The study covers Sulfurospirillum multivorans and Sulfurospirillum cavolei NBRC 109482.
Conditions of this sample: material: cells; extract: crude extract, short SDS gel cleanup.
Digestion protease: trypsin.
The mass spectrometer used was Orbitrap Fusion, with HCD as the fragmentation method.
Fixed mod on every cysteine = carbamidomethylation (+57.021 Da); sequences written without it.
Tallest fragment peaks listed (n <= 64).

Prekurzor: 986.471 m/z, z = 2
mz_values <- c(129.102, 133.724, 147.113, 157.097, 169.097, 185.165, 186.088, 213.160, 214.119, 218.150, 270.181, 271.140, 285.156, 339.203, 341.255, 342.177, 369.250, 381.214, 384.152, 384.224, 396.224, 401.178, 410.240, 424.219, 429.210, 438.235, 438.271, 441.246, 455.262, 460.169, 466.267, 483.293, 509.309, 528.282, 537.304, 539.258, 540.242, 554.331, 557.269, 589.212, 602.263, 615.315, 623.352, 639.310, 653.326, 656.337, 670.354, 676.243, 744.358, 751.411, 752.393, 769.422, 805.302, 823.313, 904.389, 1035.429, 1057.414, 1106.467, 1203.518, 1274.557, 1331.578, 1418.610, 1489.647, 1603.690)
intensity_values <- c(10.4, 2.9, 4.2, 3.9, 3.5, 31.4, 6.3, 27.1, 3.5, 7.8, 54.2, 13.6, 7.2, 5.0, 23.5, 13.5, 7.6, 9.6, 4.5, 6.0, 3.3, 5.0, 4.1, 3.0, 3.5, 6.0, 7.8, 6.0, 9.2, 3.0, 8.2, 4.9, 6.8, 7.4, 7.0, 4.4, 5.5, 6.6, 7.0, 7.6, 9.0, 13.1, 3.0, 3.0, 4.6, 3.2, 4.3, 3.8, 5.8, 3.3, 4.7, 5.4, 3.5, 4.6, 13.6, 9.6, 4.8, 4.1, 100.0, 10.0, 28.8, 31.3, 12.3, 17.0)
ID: VIGVNASGAPAMCESFYAK
Reliability: 0.99
Modified residues: only the fixed ones
Calculated monoisotopic mass: 1970.9230 Da
Share of listed intensity explained: 83%
Bonds covered: 17 of 18
Protein match: Threonine ammonia-lyase (tdcB, A0AA86ANU8)
Neutral mass: 1970.927 Da
Residues whose order the peaks leave open: V1-I2
Fragment ions: {"y1 +K": 147.113, "y2 +A": 218.150, "y3 +Y": 381.214, "y4 +F": 528.282, "y5 +S": 615.315, "y6 +E": 744.358, "y7 +C": 904.389, "y8 +M": 1035.429, "y9 +A": 1106.467, "y10 +P": 1203.518, "y10^2": 602.263, "y11 +A": 1274.557, "y12 +G": 1331.578, "y13 +S": 1418.610, "y14 +A": 1489.647, "y15 +N": 1603.690, "b2 +VI": 213.160, "b3 +G": 270.181, "b4 +V": 369.250, "b5 +N": 483.293, "b6 +A": 554.331, "b9 +SGA": 769.422, "y1-H2O": 129.102, "b5-NH3": 466.267, "b6-NH3": 537.304, "b7-H2O": 623.352, "b9-H2O": 751.411, "b9-NH3": 752.393, "a2": 185.165, "a4": 341.255, "internal-GV": 157.097, "internal-AP": 169.097, "internal-NA": 186.088, "internal-VN": 214.119, "internal-GVN": 271.140, "internal-VNA": 285.156, "internal-GVNA": 342.177, "internal-IGVN": 384.224, "internal-PAMC": 460.169, "internal-PAMCE": 589.212, "internal-PAMCES": 676.243}